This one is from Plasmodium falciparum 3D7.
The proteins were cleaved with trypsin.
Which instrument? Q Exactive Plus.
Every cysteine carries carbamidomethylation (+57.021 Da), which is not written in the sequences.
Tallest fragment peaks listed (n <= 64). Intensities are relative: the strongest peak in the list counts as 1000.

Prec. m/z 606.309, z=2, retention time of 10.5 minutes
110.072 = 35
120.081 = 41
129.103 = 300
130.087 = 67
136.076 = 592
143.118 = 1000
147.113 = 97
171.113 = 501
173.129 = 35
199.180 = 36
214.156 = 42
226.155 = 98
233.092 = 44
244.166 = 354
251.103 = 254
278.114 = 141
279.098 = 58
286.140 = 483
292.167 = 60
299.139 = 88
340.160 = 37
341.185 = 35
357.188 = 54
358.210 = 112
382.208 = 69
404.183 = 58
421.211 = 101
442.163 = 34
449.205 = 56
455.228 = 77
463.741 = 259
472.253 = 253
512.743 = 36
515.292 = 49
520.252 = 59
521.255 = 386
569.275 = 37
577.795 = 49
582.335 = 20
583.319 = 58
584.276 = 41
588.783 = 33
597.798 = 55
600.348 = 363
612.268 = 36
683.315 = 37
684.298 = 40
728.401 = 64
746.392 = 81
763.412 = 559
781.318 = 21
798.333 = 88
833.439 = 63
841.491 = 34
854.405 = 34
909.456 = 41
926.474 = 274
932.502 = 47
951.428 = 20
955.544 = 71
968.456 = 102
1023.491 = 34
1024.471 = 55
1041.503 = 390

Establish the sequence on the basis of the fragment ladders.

Precursor record: m/z 606.309 | charge 2+ | neutral mass 1210.603 Da.

The y ladder begins at 19.018 (water plus a proton) and is read from the C-terminus:
y1 147.113: +128.095 = K
y2 244.166: +97.053 = P
y3 358.210: +114.044 = N
y4 472.253: +114.043 = N
y5 600.348: +128.095 = K
y6 763.412: +163.064 = Y
y7 926.474: +163.062 = Y
y8 1041.503: +115.029 = D
Final y -> MH+: 170.11 = a gap (could be A + V, or G + L/I, in either order)

Reading the b ions from the N-terminus, with a proton (1.007) as the start:
b2 171.113: +170.106 = a gap (could be A + V, or G + L/I, in either order)
b3 286.140: +115.027 = D
b4 449.205: +163.065 = Y
b5 612.268: +163.063 = Y
b7 854.405: +242.137 = a gap (could be E + L/I, or K + N, in either order)
b8 968.456: +114.051 = N
Beyond the last b ion, up to the whole peptide (MH+, less water): 225.14 = a gap (could be K + P, in either order)

Together the steps give <170.106>DYYKNNPK, with each open stretch written as its mass.

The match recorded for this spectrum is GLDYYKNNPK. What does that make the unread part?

The gap of 170.106 is GL, calculated 170.106.
Total: 1210.598 Da calculated, 1210.603 Da from the precursor.

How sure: 99%
Annotated peaks: {"y1-H2O": 129.10, "y1-NH3": 130.09, "immonium Y": 136.08, "a2": 143.12, "y1": 147.11, "b2": 171.11, "y2-H2O": 226.16, "y2": 244.17, "internal DY-CO": 251.10, "internal DY": 279.10, "b3": 286.14, "y5-NH3²⁺": 292.17, "y3-NH3": 341.19, "internal KNN": 357.19, "y3": 358.21, "y6²⁺": 382.21, "a4": 421.21, "internal DYY": 442.16, "b4": 449.21, "y4-NH3": 455.23, "y7²⁺": 463.74, "y4": 472.25, "y8-NH3²⁺": 512.74, "internal YKNN": 520.25, "y8²⁺": 521.26, "internal YYKN": 569.28, "y9²⁺": 577.80, "y5-NH3": 583.32, "a5": 584.28, "precursor-NH3²⁺": 597.80, "y5": 600.35, "b5": 612.27, "y6-NH3": 746.39, "y6": 763.41, "b7": 854.41, "y7-NH3": 909.46, "y7": 926.47, "b8-NH3": 951.43, "b8": 968.46, "y8-H2O": 1023.49, "y8-NH3": 1024.47, "y8": 1041.50}